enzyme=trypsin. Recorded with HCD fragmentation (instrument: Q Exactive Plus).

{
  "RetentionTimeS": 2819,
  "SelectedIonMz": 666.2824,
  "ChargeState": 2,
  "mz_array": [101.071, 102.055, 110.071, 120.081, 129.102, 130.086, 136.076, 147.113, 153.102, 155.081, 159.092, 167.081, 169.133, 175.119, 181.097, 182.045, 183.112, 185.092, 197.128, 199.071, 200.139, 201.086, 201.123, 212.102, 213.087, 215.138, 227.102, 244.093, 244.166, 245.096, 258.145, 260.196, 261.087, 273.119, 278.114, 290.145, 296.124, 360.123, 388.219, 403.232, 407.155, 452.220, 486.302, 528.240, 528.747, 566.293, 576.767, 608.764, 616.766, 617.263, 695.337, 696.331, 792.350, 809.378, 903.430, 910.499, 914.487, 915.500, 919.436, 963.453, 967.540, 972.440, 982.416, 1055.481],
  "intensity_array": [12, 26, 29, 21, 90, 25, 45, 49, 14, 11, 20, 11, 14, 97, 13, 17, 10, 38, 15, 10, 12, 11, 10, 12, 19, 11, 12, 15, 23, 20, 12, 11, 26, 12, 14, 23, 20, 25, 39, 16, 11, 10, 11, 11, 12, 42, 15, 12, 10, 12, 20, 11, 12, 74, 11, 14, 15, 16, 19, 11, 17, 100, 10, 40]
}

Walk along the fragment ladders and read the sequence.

With m/z 666.2824 and charge 2+, the precursor has a neutral mass of 1330.550 Da.

Start at 19.018 (water plus a proton) and follow the y series from the C-terminus:
y1 175.119: +156.101 = R
y2 290.145: +115.026 = D
y3 403.232: +113.087 = L/I
y4 566.293: +163.061 = Y
y5 695.337: +129.044 = E
y6 809.378: +114.041 = N
y7 972.440: +163.062 = Y
Going from the last y ion to the whole peptide (MH+): 359.12 = an unresolved gap

In the b series, reading runs from the N-terminus and begins at a proton (1.007):
b2 213.087: +212.080 = tentatively D + P, order unknown
b3 360.123: +147.036 = M(+15.99)

That gives [gap 212.080]M[+15.9949]YNEYLDR; these steps do not settle the rest. L is written for L/I.

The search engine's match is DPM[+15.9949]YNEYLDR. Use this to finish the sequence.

DP weighs 212.080, for the gap of 212.080.
Calculated mass 1330.550 Da; observed 1330.550 Da.

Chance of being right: 99%
Peak labels: y7 = 972.440, y1 = 175.119, y6 = 809.378, immonium Y = 136.076, y4 = 566.293, y8-CH4SO = 1055.481, a2 = 185.092, immonium E = 102.055, b3 = 360.123, y2 = 290.145, y5 = 695.337, b3-CH4SO = 296.124, b2 = 213.087, y3 = 403.232, y9-CH4SO++ = 576.767, y9++ = 608.764, y6-NH3 = 792.350, y2-NH3 = 273.119, int(YNE) = 407.155